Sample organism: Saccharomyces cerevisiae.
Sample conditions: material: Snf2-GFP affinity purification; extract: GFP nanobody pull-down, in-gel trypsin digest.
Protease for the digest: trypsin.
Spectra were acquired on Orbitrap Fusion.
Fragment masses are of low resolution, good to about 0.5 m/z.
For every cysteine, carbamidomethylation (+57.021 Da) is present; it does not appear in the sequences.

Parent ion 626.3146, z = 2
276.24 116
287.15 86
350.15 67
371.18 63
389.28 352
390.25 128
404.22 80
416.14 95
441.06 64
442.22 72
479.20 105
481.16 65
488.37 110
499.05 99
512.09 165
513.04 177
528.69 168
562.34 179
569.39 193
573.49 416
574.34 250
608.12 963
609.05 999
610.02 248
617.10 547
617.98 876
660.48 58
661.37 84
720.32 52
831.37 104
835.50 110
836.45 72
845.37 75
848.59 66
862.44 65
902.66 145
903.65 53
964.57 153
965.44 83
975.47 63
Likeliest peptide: no peptide assigned
Observed mass: 1250.615 Da